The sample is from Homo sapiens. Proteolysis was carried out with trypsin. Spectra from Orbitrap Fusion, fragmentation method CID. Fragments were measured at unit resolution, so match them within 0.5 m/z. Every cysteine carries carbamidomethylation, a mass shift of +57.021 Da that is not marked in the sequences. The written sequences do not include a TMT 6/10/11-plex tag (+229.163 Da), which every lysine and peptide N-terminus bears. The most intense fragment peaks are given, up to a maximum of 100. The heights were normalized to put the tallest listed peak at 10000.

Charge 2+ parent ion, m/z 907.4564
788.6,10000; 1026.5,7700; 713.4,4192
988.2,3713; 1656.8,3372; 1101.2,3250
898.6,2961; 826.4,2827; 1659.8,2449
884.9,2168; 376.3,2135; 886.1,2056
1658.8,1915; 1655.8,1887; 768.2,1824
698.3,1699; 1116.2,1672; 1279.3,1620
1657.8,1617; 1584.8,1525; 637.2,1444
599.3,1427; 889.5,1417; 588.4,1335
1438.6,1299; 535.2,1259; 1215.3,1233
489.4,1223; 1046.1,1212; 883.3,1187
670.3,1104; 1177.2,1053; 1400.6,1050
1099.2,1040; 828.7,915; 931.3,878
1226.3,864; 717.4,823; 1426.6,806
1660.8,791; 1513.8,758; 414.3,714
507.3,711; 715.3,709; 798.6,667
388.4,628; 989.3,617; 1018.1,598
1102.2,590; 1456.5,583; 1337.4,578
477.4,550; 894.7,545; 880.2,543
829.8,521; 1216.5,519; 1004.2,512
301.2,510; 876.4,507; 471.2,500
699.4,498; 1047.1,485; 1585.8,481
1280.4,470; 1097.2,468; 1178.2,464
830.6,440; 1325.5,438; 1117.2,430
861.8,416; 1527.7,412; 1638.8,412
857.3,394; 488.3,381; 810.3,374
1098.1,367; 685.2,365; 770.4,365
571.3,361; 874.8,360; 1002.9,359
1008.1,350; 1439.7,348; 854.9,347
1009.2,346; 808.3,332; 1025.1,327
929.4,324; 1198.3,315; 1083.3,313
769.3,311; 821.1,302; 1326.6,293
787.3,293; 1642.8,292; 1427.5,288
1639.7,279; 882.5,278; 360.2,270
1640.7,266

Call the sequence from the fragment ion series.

The precursor m/z of 907.4564 at charge 2+ translates to a neutral mass of 1812.898 Da.

With water plus a proton (19.018) as the starting point, the y ladder from the C-terminus reads:
y1 376.3: +357.3 = K(+229.16)
y2 477.4: +101.1 = T
y3 637.2: +159.8 = C(+57.02)
y4 768.2: +131.0 = M
y5 931.3: +163.1 = Y
y6 988.2: +56.9 = G
y7 1116.2: +128.0 = Q
y8 1279.3: +163.1 = Y
y9 1426.6: +147.3 = F
y10 1527.7: +101.1 = T
Remaining mass between the last y ion and MH+: 286.2 = G with the terminal +229.16

b-ion series, N-terminus onward, starting at 1.007 (a proton):
b ion 535.2: +534.2 = an unassigned stretch
b ion 698.3: +163.1 = Y
b ion 826.4: +128.1 = Q
b ion 883.3: +56.9 = G
b ion 1337.4: +454.1 = possibly K(+229.16) + P
b ion 1438.6: +101.2 = T
Remaining mass between the last b ion and MH+ - H2O: 357.3 = K(+229.16)

The match is the peptide GTFYQGYMCTK. Its calculated mass is 1812.894 Da.

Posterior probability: 99%
Fragment assignments:
m/z 376.3: y1
m/z 477.4: y2
m/z 637.2: y3
m/z 768.2: y4
m/z 931.3: y5
m/z 988.2: y6
m/z 1116.2: y7
m/z 1279.3: y8
m/z 1426.6: y9
m/z 713.4: y9++
m/z 1527.7: y10
m/z 535.2: b3
m/z 698.3: b4
m/z 826.4: b5
m/z 883.3: b6
m/z 1337.4: b9
m/z 1438.6: b10
m/z 808.3: b5-H2O
m/z 360.2: a2
m/z 507.3: a3
m/z 670.3: a4
m/z 898.6: precursor-H2O++
m/z 699.4: b4 iso1
m/z 769.3: y4 iso1
m/z 989.3: y6 iso1
m/z 1117.2: y7 iso1
m/z 1280.4: y8 iso1
m/z 1427.5: y9 iso1
m/z 1439.7: b10 iso1